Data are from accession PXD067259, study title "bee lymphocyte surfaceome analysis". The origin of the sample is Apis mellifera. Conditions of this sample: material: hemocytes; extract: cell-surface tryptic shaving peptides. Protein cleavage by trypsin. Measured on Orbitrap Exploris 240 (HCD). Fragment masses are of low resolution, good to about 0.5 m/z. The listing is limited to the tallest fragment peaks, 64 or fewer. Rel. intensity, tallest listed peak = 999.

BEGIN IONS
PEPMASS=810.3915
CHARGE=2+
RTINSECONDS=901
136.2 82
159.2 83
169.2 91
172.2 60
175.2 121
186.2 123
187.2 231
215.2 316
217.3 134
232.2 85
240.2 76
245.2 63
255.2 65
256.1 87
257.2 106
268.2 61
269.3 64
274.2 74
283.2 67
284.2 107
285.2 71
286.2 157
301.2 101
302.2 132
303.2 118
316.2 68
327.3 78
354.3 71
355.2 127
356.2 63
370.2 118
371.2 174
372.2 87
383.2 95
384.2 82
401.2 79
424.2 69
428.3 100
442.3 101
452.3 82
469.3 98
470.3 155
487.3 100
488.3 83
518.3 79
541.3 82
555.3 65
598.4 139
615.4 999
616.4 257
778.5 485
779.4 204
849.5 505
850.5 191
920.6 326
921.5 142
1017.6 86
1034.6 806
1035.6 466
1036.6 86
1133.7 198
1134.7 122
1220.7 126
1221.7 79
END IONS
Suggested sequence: VDANSVNAAYPSQAGR (99%)
Modified residues: none; Chemical formula: C67H106N22O25; Theoretical neutral mass: 1618.7699 Da; Intensity explained: 69%; Backbone bonds with an ion: 13 of 15; Taxon: Apis mellifera; Measured neutral mass: 1618.768 Da
Fragment matches: 175.2 y1+, 232.2 y2+, 303.2 y3+, 518.3 y5+, 615.4 y6+, 778.5 y7+, 849.5 y8+, 920.6 y9+, 1034.6 y10+, 1133.7 y11+, 1220.7 y12+, 215.2 b2+, 286.2 b3+, 487.3 b5+, 598.4 y6-NH3+, 1017.6 y10-NH3+, 268.2 b3-H2O+, 269.3 b3-NH3+, 383.2 b4-NH3+, 469.3 b5-H2O+, 470.3 b5-NH3+, 187.2 a2+, 136.2 immonium Y, 616.4 y6+ isotope, 779.4 y7+ isotope, 850.5 y8+ isotope, 921.5 y9+ isotope, 1035.6 y10+ isotope, 1134.7 y11+ isotope, 1221.7 y12+ isotope